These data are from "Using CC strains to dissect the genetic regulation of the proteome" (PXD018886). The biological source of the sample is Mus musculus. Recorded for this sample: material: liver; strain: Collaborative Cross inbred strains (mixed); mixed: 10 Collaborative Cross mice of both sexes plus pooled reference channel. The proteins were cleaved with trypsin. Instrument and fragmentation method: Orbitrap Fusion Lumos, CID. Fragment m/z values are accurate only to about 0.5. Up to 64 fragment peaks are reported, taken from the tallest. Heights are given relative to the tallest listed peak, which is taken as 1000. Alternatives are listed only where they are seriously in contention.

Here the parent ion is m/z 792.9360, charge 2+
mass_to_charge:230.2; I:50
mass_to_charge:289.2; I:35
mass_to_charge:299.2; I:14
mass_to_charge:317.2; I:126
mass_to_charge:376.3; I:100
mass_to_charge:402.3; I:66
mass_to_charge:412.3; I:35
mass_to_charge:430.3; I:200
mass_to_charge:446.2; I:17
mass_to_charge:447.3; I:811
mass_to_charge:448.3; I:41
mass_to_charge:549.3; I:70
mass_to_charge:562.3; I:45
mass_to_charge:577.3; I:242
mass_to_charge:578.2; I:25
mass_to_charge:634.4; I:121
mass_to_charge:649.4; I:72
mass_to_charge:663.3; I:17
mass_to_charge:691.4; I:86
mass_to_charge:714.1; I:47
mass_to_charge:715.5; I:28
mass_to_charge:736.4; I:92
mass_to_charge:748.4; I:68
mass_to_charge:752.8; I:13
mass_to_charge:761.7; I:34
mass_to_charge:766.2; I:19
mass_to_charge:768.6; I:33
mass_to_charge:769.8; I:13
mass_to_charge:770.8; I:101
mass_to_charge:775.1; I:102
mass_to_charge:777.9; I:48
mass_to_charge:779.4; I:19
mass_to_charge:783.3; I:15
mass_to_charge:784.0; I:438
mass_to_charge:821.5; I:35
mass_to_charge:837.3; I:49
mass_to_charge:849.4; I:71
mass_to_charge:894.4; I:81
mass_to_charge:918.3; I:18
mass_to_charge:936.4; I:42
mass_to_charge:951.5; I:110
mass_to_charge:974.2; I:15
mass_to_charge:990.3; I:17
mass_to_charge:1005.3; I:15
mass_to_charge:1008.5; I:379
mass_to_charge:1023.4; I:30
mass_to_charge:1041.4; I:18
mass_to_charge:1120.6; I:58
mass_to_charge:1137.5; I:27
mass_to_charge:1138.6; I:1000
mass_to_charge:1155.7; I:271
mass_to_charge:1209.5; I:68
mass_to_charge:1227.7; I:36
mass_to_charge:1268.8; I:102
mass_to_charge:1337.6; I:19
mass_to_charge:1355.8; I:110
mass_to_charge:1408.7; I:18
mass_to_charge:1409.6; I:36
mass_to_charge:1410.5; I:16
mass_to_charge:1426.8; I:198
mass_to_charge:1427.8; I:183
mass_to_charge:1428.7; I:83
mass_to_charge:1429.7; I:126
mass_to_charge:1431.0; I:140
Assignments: 376.3 is y_1; 447.3 is y_2; 562.3 is y_3; 649.4 is y_4; 736.4 is y_5; 837.3 is y_6; 894.4 is y_7; 951.5 is y_8; 1008.5 is y_9; 1155.7 is y_10; 1268.8 is y_11; 317.2 is b_1; 430.3 is b_2; 577.3 is b_3; 634.4 is b_4; 691.4 is b_5; 748.4 is b_6; 849.4 is b_7; 936.4 is b_8; 1023.4 is b_9; 1138.6 is b_10; 1209.5 is b_11; 1137.5 is y_10-H2O; 412.3 is b_2-H2O; 1120.6 is b_10-H2O; 289.2 is a_1; 402.3 is a_2; 549.3 is a_3; 821.5 is a_7; 784.0 is parent-H2O++; 448.3 is y_2 13C; 578.2 is b_3 13C
Peptide call: (+229.16)-SLFGGGTSSDAK(+229.16)
P(correct): 99%
PTMs: a TMT 6/10/11-plex tag on the N-terminus and a TMT 6/10/11-plex tag on K12
Chemical formula: C63[13C]8H115N15[15N]2O23
Theoretical neutral mass: 1583.8561 Da
Precursor mass error: +0.9 ppm
Protein: Hypoxia up-regulated protein 1 (Hyou1, Q9JKR6)
Residues: 583-594
Specificity: one end was not made by the enzyme